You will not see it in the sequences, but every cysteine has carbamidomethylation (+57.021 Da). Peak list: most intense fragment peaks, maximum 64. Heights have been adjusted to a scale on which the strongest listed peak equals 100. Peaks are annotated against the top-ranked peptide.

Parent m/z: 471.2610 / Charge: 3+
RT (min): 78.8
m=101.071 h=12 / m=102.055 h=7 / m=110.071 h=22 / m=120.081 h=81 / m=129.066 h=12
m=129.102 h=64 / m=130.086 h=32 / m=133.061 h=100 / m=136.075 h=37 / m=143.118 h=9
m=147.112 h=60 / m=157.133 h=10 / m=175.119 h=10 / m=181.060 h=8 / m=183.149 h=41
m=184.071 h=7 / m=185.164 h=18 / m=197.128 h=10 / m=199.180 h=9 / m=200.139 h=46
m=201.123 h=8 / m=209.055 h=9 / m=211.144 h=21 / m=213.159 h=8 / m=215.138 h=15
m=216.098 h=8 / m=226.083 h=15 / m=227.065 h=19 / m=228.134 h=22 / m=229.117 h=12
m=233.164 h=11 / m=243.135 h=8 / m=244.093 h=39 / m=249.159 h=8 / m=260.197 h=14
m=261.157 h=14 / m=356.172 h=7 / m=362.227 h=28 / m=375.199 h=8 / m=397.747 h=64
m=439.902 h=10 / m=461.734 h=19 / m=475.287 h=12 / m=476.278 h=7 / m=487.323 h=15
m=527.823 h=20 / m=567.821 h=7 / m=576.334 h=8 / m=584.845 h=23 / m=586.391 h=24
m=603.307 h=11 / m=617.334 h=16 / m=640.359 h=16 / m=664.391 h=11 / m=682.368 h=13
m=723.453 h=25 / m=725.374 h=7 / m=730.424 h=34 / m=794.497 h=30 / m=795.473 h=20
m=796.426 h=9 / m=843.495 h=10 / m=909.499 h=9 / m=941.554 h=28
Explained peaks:
- F immonium, 120.081
- y1-18, 129.102
- y7^2+, 397.747
- y1, 147.112
- internal NL-28, 200.139
- b2, 244.093
- y1-17, 130.086
- y6^2+, 362.227
- y8, 941.554
- y6, 723.453
- y5, 586.391
- y10^2+, 584.845
- internal NL, 228.134
- H immonium, 110.071
- y9^2+, 527.823
- b2-17, 227.065
- y11-17^2+, 640.359
- b2-18, 226.083
- y4, 487.323
- y2, 260.197
- Q immonium, 101.071
- a2, 216.098
- internal NLF, 375.199
- y10-17^2+, 576.334
- internal FAH, 356.172
Best candidate: DQNLFAHVNLLK
Probability: 0.75
Runners-up: DQNIFAHVNLLK (confidence 0.20)
These differ only by I and L, which have the same mass.
Neutral mass: 1410.761 Da

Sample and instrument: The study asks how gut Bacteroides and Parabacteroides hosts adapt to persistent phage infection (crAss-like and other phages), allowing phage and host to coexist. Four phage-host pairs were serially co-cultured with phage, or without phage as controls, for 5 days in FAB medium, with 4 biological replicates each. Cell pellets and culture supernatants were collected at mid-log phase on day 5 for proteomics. Protease used: trypsin. Spectra were recorded on Orbitrap Exploris 480 using HCD fragmentation.